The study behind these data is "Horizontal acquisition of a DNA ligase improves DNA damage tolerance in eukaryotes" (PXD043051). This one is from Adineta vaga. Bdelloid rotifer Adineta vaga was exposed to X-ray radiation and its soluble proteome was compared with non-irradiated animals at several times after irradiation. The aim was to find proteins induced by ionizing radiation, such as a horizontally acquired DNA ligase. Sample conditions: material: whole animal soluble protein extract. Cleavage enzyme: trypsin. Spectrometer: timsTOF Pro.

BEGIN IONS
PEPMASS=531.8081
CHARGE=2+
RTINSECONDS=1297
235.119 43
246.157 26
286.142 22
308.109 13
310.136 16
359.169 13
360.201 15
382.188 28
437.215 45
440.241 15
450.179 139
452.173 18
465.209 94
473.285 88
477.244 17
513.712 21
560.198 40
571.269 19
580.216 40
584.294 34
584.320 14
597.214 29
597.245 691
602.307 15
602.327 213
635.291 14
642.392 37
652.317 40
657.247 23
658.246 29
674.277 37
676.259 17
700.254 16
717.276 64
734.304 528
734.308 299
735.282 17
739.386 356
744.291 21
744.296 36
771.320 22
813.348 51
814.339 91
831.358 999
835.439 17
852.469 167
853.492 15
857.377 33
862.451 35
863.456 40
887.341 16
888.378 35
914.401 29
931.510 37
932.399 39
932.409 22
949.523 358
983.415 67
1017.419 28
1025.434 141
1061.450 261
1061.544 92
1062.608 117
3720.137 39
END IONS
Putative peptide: IPLHELNAR
Certainty: 0.50
Competing matches: LPLHELNAR, 0.50
The sequence fits with Ile and with Leu.
Neutral mass: 1061.602 Da
Fragment matches (best match):
246.157,y2
360.201,y3
473.285,y4
477.244,internal PLHE
584.320,y5-H2O
602.327,y5
739.386,y6
835.439,y7-NH3
852.469,y7
931.510,y8-H2O
949.523,y8
1062.608,p